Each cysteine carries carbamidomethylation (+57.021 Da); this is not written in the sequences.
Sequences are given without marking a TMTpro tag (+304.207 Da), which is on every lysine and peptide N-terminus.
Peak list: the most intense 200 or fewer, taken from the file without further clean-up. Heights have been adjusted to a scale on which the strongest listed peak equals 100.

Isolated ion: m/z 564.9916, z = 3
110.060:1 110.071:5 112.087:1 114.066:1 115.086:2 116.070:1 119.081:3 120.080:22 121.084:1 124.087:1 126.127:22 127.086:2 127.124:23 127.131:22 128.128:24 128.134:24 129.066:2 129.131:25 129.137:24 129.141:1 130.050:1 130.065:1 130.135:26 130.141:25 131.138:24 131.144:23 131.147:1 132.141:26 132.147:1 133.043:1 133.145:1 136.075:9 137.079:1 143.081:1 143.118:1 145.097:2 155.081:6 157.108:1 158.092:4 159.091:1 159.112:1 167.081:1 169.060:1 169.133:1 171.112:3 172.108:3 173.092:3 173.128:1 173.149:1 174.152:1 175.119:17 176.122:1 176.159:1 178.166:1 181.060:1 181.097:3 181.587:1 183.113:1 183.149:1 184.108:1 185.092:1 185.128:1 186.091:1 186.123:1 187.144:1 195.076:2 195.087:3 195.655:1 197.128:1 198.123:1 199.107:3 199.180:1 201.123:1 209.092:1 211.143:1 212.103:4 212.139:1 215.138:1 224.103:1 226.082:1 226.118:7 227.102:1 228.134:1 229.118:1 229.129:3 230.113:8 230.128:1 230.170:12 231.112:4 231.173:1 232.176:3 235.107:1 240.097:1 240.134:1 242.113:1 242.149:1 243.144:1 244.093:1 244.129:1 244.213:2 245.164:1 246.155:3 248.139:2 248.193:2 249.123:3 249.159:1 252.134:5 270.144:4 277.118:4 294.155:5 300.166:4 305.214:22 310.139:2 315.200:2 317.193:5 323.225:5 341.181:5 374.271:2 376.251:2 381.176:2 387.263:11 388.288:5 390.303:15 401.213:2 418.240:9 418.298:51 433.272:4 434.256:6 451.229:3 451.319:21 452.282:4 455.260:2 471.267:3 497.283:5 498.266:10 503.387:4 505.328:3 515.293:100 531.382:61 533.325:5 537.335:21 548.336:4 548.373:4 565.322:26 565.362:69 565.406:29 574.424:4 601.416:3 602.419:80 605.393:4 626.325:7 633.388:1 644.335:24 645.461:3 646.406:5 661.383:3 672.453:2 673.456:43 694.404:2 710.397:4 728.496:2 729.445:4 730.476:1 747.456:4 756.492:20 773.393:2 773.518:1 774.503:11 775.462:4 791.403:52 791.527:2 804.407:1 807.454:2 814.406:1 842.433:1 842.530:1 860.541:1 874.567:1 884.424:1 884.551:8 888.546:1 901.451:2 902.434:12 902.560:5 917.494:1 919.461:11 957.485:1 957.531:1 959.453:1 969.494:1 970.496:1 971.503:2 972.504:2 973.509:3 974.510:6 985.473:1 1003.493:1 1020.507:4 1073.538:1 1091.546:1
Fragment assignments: y1 at 175.12, y2 at 246.16, y3 at 317.19, y4 at 418.24, y5 at 515.29, y6 at 644.34, y7 at 791.40, y8 at 919.46, y9 at 1020.51, y10 at 1091.55, b1 at 418.30, b2 at 531.38, b3 at 602.42, b4 at 673.46, b5 at 774.50, b6 at 902.56, y1-H2O at 157.11, y1-NH3 at 158.09, y2-NH3 at 229.13, y3-NH3 at 300.17, y4-NH3 at 401.21, y5-H2O at 497.28, y5-NH3 at 498.27, y6-H2O at 626.33, y7-H2O at 773.39, y8-H2O at 901.45, y8-NH3 at 902.43, y8-H2O^2 at 451.23, y10-H2O at 1073.54, b5-H2O at 756.49, b6-H2O at 884.55, a1 at 390.30, a2 at 503.39, a3 at 574.42, a4 at 645.46, a6 at 874.57, int(AA-CO) at 115.09, int(AA) at 143.08, int(AT-CO) at 145.10, int(AT-H2O) at 155.08, int(PT-CO) at 171.11, int(AT) at 173.09, int(PT-H2O) at 181.10, int(LA) at 185.13, int(PT) at 199.11, int(EP-H2O) at 209.09, int(TQ-H2O) at 212.10, int(AAT-H2O) at 226.12, int(EP) at 227.10, int(TQ) at 230.11, int(AAT) at 244.13, int(FE-CO) at 249.12, int(PTA-H2O) at 252.13, int(PTA) at 270.14, int(FE) at 277.12, int(PTAA) at 341.18, imm. R-NH3 at 112.09, imm. F at 120.08, tag ion at 305.21, reporter at 126.13, reporter at 127.12, reporter at 127.13, reporter at 128.13, reporter at 128.13, reporter at 129.13, reporter at 129.14, reporter at 129.14, reporter at 130.14, reporter at 130.14, reporter at 131.14, reporter at 131.14, reporter at 131.15, reporter at 132.14, reporter at 132.15, reporter at 133.15, imm. F 13C at 121.08, y1 13C at 176.12
Plausible peptides: {"ILAATQFEPTAAR": "near certain"}
Calculated mass: 1691.9531 Da
Matched intensity: 71%
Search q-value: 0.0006
Observed mass: 1691.953 Da
Residues the ladder does not order: none

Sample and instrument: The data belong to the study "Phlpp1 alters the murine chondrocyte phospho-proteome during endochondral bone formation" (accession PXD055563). In terms of species, the sample is from Mus musculus. The sample: material: chondrocytes; extract: total protein (unenriched); fraction: 12. Digestion of the proteins employed trypsin. Instrument of acquisition: Orbitrap Fusion Lumos.